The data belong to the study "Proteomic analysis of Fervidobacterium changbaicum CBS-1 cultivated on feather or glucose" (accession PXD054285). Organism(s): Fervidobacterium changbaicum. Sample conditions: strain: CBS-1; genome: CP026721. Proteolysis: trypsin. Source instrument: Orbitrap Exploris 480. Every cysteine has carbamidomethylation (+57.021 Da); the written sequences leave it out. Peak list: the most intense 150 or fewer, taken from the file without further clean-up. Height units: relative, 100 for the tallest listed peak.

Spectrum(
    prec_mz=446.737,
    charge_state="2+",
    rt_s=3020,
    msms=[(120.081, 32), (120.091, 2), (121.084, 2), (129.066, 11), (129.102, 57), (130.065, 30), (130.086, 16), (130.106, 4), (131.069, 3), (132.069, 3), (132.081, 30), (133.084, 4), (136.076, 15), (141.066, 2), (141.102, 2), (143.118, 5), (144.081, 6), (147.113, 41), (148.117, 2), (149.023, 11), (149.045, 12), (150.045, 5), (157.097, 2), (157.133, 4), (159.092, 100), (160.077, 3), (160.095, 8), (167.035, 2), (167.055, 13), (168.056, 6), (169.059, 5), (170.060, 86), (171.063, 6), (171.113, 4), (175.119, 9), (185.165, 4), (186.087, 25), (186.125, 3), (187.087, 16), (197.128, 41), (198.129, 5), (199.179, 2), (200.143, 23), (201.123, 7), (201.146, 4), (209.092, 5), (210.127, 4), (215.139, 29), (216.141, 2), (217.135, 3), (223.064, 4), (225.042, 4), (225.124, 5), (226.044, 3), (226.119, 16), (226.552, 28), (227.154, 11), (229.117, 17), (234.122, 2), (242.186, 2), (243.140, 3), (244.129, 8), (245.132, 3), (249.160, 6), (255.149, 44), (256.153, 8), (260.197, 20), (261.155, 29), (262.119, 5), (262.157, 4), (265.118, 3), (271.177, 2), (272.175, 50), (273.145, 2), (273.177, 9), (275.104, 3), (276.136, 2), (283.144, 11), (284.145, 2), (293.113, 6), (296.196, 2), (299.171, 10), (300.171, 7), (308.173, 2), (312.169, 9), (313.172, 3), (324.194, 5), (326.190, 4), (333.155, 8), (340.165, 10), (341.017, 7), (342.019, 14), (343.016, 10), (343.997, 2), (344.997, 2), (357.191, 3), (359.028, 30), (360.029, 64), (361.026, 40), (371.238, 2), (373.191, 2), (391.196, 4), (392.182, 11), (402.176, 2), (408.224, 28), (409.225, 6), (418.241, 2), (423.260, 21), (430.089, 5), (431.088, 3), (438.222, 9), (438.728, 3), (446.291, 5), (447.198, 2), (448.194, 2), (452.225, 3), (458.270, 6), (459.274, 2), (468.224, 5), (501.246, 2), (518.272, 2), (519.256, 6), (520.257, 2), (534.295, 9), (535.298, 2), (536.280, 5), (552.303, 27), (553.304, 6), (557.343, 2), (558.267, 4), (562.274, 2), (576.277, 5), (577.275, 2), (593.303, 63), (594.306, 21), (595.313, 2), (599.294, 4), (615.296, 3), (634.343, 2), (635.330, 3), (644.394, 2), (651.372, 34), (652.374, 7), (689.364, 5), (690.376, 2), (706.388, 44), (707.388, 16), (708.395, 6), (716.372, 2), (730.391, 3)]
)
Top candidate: WLGQFNK
Confidence: almost certain, 99%
PTMs: none
Molecular formula: C43H61N11O10
Theoretical neutral mass: 891.4603 Da
Explained intensity: 38%
Organism: Fervidobacterium changbaicum
Peptide ends: one end was not made by the enzyme
Residues the ladder does not order: none
Assignments: 120.08 = Imm-F | 121.08 = Imm-F isotope | 129.10 = y1-H2O | 130.09 = y1-NH3 | 130.11 = y1-H2O isotope | 147.11 = y1 | 148.12 = y1 isotope | 159.09 = Imm-W | 160.10 = Imm-W isotope | 244.13 = y2-NH3 | 245.13 = y2-NH3 isotope | 261.16 = y2 | 262.16 = y2 isotope | 272.18 = a2 | 273.18 = a2 isotope | 299.17 = internal LGQ | 300.17 = b2 | 333.16 = internal GQF | 357.19 = b3 | 391.20 = y3-NH3 | 408.22 = y3 | 409.23 = y3 isotope | 438.22 = prec-NH3++ | 438.73 = prec-NH3++ isotope | 447.20 = internal GQFN | 468.22 = b4-NH3 | 518.27 = y4-H2O | 519.26 = y4-NH3 | 520.26 = y4-NH3 isotope | 536.28 = y4 | 576.28 = y5-NH3 | 593.30 = y5 | 594.31 = y5 isotope | 595.31 = y5 2nd isotope | 615.30 = b5-NH3 | 689.36 = y6-NH3 | 706.39 = y6 | 707.39 = y6 isotope | 708.40 = y6 2nd isotope